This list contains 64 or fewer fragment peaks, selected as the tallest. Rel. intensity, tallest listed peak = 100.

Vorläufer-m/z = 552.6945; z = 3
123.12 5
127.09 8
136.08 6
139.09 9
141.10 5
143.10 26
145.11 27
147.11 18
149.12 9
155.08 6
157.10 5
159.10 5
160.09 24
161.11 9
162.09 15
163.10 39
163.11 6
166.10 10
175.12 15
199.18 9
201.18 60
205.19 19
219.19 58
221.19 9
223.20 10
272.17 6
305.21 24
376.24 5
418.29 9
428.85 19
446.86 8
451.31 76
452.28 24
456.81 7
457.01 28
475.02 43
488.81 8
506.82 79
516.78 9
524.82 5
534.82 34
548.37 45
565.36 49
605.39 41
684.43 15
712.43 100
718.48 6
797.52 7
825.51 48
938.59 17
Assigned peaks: 305.21 is tag ion, 451.31 is y1, 452.28 is b1, 548.37 is y2, 565.36 is b2, 605.39 is y3, 684.43 is a3, 712.43 is b3, 718.48 is y4, 797.52 is a4, 825.51 is b4, 938.59 is b5
What it could be: {"(+304.21)-FLFILLGPK(+304.21)": 0.99}
Molecular formula: C69[13C]14H134N16[15N]2O16 | Precursor error: -1.1 ppm | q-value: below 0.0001 | Measured neutral mass: 1655.062 Da | Residues whose order the peaks leave open: none

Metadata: The biological material was derived from Acanthochromis polyacanthus. Recorded for this sample: material: whole brain; time: juvenile, 5 weeks old; extract: protein, tryptic peptides, SCX fractionated; mixed channels: control and elevated CO2 (short-term, long-term, inter-generational) for sensitive and tolerant parental phenotypes. enzyme=trypsin. Data acquired on Q Exactive HF.